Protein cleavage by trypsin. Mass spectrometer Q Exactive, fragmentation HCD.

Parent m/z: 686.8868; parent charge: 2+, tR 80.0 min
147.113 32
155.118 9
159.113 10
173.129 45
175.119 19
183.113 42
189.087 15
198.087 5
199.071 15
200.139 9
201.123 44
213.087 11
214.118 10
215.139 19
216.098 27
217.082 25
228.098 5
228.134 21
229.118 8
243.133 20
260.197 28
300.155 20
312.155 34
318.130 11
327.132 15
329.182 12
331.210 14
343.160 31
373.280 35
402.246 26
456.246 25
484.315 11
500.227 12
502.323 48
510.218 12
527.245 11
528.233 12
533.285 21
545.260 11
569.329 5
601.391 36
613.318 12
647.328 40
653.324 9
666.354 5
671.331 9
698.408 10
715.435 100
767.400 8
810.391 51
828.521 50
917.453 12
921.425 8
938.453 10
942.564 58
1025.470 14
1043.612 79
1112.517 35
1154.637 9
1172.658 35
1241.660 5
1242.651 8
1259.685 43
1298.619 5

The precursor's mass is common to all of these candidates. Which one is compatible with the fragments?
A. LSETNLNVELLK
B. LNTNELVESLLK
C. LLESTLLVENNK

Candidate A, LSETNLNVELLK. b and y ions matched: 13 for A, 6 for B and 2 for C.

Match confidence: 0.99
Marked peaks: 147.113 -> y1, 173.129 -> a2, 183.113 -> b2-H2O, 189.087 -> int(SE-CO), 198.087 -> int(TN-H2O), 199.071 -> int(SE-H2O), 200.139 -> int(NL-CO), 201.123 -> b2, 214.118 -> int(NV), 216.098 -> int(TN), 217.082 -> int(SE), 228.134 -> int(NL), 229.118 -> int(VE), 260.197 -> y2, 312.155 -> b3-H2O, 318.130 -> int(SET), 329.182 -> int(TNL), 343.160 -> int(NVE), 373.280 -> y3, 456.246 -> int(LNVE), 484.315 -> y4-H2O, 502.323 -> y4, 527.245 -> b5-H2O, 528.233 -> b5-NH3, 545.260 -> b5, 601.391 -> y5, 698.408 -> y6-NH3, 715.435 -> y6, 828.521 -> y7, 942.564 -> y8, 1043.612 -> y9, 1154.637 -> y10-H2O, 1172.658 -> y10, 1242.651 -> y11-NH3, 1259.685 -> y11
Looks chimeric with: LEGMLSQSVSSQYNMAGVR [z=3] - 175.119 -> y1, 243.133 -> b2, 300.155 -> b3, 331.210 -> y3, 402.246 -> y4, 533.285 -> y5, 647.328 -> y6, 810.391 -> y7, 938.453 -> y8, 1112.517 -> y10, 1298.619 -> y12